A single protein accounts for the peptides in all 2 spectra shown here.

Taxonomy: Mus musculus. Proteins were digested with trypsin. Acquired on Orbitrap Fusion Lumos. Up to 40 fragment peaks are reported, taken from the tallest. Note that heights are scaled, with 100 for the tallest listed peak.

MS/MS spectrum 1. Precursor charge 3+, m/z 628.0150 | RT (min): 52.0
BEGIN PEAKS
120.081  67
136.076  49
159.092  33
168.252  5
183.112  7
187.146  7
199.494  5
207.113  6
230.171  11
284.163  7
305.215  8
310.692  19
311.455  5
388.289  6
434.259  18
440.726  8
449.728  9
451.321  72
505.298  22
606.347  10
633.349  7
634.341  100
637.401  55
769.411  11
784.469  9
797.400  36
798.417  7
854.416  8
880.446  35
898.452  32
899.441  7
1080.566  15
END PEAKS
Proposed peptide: (tmtpro)-EAEYTLSFWK(tmtpro)
Estimated probability: 99%
Other contenders: none in contention
Fragment annotation:
451.32: y1
637.40: y2
784.47: y3
434.26: b1
505.30: b2
634.34: b3
797.40: b4
898.45: b5
310.69: y2-17^2
880.45: b5-18
1080.57: b7-18
606.35: a3
769.41: a4
120.08: imm(F)
136.08: imm(Y)
159.09: imm(W)
305.22: cleaved tag

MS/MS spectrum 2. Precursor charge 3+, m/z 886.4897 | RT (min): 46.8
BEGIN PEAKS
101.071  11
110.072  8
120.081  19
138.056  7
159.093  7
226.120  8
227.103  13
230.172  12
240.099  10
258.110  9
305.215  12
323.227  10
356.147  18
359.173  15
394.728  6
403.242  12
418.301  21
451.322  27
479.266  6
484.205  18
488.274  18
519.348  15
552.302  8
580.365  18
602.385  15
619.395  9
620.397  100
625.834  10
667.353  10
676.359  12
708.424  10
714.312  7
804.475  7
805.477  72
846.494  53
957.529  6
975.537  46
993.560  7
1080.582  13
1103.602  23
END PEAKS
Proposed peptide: (tmtpro)-ITTPEEQFTLISSTPQEK(tmtpro)
Estimated probability: 99%
Other contenders: none in contention
Fragment annotation:
451.32: y1
580.37: y2
708.42: y3
805.48: y4
403.24: y4^2
993.56: y6
1080.58: y7
418.30: b1
519.35: b2
620.40: b3
846.49: b5
975.54: b6
1103.60: b7
394.73: y4-17^2
488.27: y6-18^2
602.39: b3-18
957.53: b6-18
226.12: int. PQ
227.10: int. PE
240.10: int. EQ-18
258.11: int. EQ
356.15: int. PEE
484.21: int. PEEQ
101.07: imm(Q)
120.08: imm(F)
305.22: cleaved tag

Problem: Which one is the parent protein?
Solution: Alsin (Als2, Q920R0).